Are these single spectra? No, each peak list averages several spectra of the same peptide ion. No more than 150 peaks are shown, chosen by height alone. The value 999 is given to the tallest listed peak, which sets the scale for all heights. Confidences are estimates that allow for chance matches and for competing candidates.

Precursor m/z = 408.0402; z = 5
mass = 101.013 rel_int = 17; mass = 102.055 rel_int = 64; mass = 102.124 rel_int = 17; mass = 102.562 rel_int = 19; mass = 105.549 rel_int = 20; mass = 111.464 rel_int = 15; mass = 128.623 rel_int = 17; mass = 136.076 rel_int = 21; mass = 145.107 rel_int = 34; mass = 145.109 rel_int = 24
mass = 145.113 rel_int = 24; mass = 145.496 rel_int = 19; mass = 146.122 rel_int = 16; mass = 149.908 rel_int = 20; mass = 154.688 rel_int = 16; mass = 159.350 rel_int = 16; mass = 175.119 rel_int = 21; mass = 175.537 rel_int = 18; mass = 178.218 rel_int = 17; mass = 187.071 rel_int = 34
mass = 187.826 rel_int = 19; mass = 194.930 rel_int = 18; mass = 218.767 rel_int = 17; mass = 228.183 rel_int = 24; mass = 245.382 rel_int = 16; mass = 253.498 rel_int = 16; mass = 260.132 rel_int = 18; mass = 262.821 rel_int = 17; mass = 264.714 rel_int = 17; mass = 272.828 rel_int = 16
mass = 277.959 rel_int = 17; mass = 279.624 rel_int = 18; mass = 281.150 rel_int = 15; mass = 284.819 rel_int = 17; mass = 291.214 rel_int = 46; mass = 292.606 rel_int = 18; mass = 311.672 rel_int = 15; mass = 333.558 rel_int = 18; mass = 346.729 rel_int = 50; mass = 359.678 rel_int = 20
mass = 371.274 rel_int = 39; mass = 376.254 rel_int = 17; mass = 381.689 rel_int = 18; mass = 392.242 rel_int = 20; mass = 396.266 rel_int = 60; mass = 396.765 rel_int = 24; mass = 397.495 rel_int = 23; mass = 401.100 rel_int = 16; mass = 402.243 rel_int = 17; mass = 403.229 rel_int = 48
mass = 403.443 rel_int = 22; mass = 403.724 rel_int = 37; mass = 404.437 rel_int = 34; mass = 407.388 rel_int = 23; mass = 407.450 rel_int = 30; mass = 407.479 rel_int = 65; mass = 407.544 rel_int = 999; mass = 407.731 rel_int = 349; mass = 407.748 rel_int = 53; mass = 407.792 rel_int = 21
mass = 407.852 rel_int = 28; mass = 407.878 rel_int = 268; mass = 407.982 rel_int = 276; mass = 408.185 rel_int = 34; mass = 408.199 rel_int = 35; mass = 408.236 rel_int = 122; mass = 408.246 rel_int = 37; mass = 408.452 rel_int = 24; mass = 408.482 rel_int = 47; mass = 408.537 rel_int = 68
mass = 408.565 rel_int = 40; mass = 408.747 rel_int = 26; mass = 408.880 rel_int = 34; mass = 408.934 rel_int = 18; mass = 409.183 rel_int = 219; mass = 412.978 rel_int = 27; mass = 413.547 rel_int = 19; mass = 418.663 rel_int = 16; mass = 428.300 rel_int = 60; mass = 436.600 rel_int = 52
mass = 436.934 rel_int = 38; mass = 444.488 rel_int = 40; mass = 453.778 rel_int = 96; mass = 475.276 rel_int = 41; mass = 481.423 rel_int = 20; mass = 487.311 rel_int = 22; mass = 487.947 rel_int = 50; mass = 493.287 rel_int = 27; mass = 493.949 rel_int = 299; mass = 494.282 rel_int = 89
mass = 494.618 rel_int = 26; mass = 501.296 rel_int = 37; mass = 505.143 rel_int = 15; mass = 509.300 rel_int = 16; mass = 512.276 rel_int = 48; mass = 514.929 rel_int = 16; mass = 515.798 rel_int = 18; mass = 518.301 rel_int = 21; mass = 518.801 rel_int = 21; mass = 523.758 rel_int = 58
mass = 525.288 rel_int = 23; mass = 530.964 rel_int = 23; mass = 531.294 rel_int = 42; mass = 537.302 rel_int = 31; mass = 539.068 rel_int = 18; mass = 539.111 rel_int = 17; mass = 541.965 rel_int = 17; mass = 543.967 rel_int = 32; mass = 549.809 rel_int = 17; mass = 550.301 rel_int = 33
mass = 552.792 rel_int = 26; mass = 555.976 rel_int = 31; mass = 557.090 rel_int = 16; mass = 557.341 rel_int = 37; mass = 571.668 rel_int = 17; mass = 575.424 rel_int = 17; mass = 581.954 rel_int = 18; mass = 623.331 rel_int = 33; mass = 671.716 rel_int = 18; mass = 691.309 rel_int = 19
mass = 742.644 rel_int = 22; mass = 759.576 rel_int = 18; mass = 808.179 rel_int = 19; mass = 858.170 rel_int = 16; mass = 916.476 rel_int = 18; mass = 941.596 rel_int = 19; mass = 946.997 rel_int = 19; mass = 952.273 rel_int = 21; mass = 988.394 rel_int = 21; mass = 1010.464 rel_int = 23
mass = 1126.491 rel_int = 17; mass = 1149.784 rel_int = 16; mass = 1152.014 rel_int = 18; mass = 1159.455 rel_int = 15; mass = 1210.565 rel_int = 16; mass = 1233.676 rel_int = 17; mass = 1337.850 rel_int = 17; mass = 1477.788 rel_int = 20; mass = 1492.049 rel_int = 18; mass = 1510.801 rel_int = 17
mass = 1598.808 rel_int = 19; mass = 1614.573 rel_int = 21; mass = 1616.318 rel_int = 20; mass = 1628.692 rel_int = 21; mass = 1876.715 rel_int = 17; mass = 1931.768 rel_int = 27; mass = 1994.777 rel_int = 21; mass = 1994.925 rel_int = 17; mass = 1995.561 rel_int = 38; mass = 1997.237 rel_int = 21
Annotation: y1 at 291.214; y3 2+ at 346.729; y4 2+ at 396.266; y5 2+ at 453.778; y6 2+ at 518.301; y7 3+ at 436.600; y9 3+ at 493.949; y11 3+ at 555.976; b2 at 371.274; b3 at 428.300; b4 at 557.341; b7 2+ at 501.296; b9 2+ at 623.331; y2-H2O at 402.243; y2-NH3 at 403.229; y6-H2O 2+ at 509.300; precursor-H2O 5+ at 404.437; E immonium at 102.055; cleaved tag at 145.109; y4 2+ iso1 at 396.765; y7 3+ iso1 at 436.934; y9 3+ iso1 at 494.282; y9 3+ iso2 at 494.618; y6 2+ iso1 at 518.801
Proposed peptides:
1. (itraq4)-LLGEGDK(itraq4)EDVK(itraq4)EK(itraq4), 99%
Modifications: an iTRAQ 4-plex tag on the N-terminus, an iTRAQ 4-plex tag on K7, an iTRAQ 4-plex tag on K11 and an iTRAQ 4-plex tag on K13 | Calculated mass: 2035.1648 Da | Share of listed intensity explained: 20% | Bond coverage: 9 of 12 | Residues whose order the peaks leave open: L1-L2, G5-D6, K11-E12

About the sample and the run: Sample: Plasmodium falciparum. Ions fragmented via HCD.